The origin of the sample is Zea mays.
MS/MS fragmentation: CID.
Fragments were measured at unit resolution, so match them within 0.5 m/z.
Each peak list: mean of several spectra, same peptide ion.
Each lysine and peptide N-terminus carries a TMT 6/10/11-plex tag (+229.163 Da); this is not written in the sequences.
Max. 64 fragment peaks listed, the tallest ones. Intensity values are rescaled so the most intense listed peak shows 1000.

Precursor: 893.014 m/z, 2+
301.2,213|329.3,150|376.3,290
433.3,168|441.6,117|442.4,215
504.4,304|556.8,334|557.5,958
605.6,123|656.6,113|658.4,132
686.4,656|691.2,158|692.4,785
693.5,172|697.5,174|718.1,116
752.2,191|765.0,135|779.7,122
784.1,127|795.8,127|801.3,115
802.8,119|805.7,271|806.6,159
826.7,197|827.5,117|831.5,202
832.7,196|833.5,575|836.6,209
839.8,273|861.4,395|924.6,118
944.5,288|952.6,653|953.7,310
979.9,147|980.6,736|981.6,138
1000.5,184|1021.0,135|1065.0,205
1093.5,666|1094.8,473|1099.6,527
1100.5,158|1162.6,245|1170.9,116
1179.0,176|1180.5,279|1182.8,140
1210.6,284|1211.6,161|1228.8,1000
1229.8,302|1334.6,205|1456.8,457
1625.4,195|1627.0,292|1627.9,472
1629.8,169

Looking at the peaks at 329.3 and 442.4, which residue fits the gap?
The peaks are 113.1 apart, matching leucine or isoleucine (L/I) with residue mass 113.1.

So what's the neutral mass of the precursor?
It is 1784.013 Da, since (m/z − 1.00728) × 2 gives that value.

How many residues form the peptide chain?
A total of 12 residues.

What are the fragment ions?
- y1, 376.3
- y2, 433.3
- y3, 504.4
- y5, 692.4
- y7, 952.6
- y8, 1099.6
- y9, 1228.8
- y11, 1456.8
- b1, 329.3
- b2, 442.4
- b3, 557.5
- b4, 686.4
- b5, 833.5
- b6, 980.6
- b8-H2O, 1162.6
- a1, 301.2
- a4, 658.4
- y5 13C, 693.5
- y7 13C, 953.7
- b6 13C, 981.6
- y8 13C, 1100.5
- y9 13C, 1229.8

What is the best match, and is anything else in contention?
VLDEFFLSTAGK
Conf.: very strong, 99%
Alternative assignments: none in contention

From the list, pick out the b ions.
b1, b2, b3, b4, b5 and b6.